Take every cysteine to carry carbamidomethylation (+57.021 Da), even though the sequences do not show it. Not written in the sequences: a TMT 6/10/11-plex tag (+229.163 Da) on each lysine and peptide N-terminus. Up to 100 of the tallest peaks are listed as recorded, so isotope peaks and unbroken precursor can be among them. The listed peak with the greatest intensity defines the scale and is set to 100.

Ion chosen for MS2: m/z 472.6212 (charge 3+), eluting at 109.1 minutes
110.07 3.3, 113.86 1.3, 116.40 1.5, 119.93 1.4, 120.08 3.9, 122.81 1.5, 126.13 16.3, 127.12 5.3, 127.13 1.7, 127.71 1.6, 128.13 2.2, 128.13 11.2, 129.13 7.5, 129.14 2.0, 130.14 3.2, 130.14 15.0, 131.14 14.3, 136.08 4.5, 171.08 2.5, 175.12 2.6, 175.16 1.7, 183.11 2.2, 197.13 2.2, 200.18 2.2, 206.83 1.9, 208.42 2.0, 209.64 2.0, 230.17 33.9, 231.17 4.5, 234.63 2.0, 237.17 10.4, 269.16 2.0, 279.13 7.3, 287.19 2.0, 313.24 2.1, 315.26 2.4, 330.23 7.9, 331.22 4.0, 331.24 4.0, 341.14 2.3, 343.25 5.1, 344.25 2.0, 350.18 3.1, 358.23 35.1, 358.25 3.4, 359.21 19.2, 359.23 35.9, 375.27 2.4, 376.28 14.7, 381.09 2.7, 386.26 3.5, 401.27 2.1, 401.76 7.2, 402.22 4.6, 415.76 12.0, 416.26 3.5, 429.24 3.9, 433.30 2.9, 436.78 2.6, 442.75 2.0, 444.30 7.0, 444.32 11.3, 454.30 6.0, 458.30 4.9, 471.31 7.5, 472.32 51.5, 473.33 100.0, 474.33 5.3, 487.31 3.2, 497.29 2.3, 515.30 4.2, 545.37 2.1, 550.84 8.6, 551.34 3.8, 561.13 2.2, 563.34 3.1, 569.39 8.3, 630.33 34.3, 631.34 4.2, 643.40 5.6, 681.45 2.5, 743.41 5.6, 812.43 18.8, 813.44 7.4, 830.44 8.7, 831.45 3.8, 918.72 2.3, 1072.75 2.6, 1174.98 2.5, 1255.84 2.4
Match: GDLDISIPK
Match probability: 99%
Calculated monoisotopic mass: 1414.8437 Da | Mass error: -1.4 ppm | Explained intensity: 36% | Backbone bonds with an ion: 8 of 8 | From protein: AHNAK nucleoprotein (AHNAK, A0ABI8ARF9) | Residues: 4445-4453 | Species: Felis catus | Residues whose order the peaks leave open: none
Interpreted peaks: 630.33 is b4 | 230.17 is cleaved tag | 812.43 is b6-H2O | 126.13 is tag reporter | 130.14 is tag reporter | 376.28 is y1 | 131.14 is tag reporter | 128.13 is tag reporter | 237.17 is y2²⁺ | 830.44 is b6 | 569.39 is y3-NH3 | 129.13 is tag reporter | 813.44 is b6-H2O isotope | 743.41 is b5 | 127.12 is tag reporter | 402.22 is b2 | 231.17 is cleaved tag isotope | 515.30 is b3 | 631.34 is b4 isotope | 429.24 is internal LDIS | 831.45 is b6 isotope | 130.14 is tag reporter | 487.31 is a3 | 497.29 is b3-H2O | 128.13 is tag reporter | 129.14 is tag reporter | 287.19 is b1 | 127.13 is tag reporter

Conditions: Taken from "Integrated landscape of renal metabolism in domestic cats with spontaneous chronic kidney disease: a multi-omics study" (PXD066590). Organism of origin: Felis catus. Recorded for this sample: material: kidney medulla. Digestion of the proteins employed trypsin. Which instrument? Orbitrap Fusion Lumos.